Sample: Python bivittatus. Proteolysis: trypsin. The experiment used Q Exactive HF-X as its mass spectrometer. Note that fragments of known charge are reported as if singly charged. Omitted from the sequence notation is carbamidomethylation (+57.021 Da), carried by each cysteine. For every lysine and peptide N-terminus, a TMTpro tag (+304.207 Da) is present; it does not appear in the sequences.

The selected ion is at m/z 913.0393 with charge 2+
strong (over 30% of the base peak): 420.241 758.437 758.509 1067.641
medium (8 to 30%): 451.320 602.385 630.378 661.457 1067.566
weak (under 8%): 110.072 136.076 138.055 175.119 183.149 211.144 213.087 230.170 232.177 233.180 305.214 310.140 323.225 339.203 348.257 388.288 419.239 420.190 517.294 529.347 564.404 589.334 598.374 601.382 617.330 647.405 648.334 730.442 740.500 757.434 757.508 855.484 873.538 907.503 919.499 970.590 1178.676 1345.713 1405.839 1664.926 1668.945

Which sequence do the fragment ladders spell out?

The precursor m/z of 913.0393 at charge 2+ translates to a neutral mass of 1824.064 Da.

y ions read from the C-terminal end; the starting point is water plus a proton (19.018):
y1 451.320: +432.302 = K(+304.21)
y2 564.404: +113.084 = L/I
y3 661.457: +97.053 = P
y4 758.509: +97.052 = P
y5 873.538: +115.029 = D
y6 970.590: +97.052 = P
y7 1067.641: +97.051 = P
y? 1405.839: +338.198 = a gap, left open
The last y ion falls 419.23 short of MH+, which corresponds to D with the terminal +304.21

b ladder as read from the N-terminus, with a proton (1.007) as the base:
b1 420.241: +419.234 = D with the terminal +304.21
b2 517.294: +97.053 = P
b3 630.378: +113.084 = L/I
b4 758.437: +128.059 = Q
b5 855.484: +97.047 = P
b7 1067.566: +212.082 = a gap that could be D + P

Peptide matched to the spectrum: DPIQPPDPPIK, computed mass 1824.064 Da. The ladders do not distinguish L from I.

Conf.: very high
Peaks accounted for: 183.149: int(PI-CO); 211.144: int(PI); 213.087: int(PD); 305.214: tag ion; 310.140: int(PPD); 339.203: int(PIQ); 420.241: b1; 451.320: y1; 517.294: b2; 564.404: y2; 602.385: a3; 617.330: int(PPDPPI); 630.378: b3; 648.334: int(PIQPPD); 661.457: y3; 730.442: a4; 740.500: y4-H2O; 758.437: b4; 758.509: y4; 855.484: b5; 873.538: y5; 970.590: y6; 1067.566: b7; 1067.641: y7; 1178.676: y8-NH3; 1405.839: y10